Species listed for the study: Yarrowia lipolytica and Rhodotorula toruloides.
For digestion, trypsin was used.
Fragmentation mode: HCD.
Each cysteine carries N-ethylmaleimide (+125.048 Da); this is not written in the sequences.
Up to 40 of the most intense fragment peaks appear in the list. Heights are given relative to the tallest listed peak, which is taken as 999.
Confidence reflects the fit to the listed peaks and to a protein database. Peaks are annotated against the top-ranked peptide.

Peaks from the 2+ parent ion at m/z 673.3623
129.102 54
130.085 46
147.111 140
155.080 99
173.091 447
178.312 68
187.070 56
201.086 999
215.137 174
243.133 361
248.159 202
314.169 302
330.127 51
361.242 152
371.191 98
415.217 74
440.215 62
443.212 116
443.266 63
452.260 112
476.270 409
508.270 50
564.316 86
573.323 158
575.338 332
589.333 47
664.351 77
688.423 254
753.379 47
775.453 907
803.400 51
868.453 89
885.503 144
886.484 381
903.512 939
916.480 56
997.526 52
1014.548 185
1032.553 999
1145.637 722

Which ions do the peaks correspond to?
201.086 b2; 1032.553 y9; 903.512 y8; 775.453 y7; 1145.637 y10; 173.091 a2; 476.270 y4; 886.484 y8-NH3; 243.133 EL internal; 575.338 y5; 314.169 b3; 688.423 y6; 248.159 y2; 1014.548 y9-H2O; 215.137 LT internal; 573.323 y10++; 361.242 y3; 885.503 y8-H2O; 147.111 y1; 443.212 b4; 452.260 y8++; 371.191 LEQ internal; 564.316 y10-H2O++; 664.351 parent-H2O++; 415.217 a4; 129.102 y1-H2O; 508.270 y9-NH3++; 753.379 b7-H2O; 130.085 y1-NH3

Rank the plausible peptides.
AELEQSLVDLTK
Confidence in the match: confident

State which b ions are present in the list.
b2, b3 and b4.